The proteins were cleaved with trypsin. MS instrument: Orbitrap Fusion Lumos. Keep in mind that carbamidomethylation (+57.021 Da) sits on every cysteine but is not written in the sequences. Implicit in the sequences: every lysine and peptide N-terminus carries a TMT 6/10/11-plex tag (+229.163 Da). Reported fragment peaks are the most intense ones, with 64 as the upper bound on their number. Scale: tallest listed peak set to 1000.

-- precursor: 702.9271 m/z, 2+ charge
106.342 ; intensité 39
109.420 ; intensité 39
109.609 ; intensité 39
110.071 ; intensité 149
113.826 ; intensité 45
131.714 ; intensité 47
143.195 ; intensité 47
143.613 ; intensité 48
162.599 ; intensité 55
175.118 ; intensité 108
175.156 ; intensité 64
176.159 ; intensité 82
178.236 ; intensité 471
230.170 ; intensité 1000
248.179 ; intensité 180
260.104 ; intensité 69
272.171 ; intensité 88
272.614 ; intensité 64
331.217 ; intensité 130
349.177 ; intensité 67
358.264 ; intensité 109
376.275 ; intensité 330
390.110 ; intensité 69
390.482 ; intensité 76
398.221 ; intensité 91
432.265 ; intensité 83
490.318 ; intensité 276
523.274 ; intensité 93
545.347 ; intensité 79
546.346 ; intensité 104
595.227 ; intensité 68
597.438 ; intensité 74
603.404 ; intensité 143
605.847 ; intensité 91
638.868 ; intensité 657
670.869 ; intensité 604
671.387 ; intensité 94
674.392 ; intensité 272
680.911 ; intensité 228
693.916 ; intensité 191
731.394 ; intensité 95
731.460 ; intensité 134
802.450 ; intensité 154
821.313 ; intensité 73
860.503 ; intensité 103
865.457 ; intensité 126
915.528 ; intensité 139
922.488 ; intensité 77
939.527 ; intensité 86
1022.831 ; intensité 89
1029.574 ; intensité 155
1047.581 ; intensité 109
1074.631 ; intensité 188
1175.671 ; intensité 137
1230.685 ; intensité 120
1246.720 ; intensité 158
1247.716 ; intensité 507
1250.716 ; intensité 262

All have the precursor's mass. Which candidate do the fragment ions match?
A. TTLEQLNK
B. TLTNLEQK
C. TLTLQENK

Option: A; peptide: TTLEQLNK. b and y ions matched: 13 for A, 6 for B and 8 for C.

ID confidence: near certain
Ions assigned: 376.28 y1 | 490.32 y2 | 603.40 y3 | 731.46 y4 | 860.50 y5 | 1074.63 y7 | 331.22 b1 | 432.27 b2 | 545.35 b3 | 674.39 b4 | 802.45 b5 | 915.53 b6 | 1029.57 b7 | 358.26 y1-H2O | 693.92 p-H2O²⁺ | 230.17 whole tag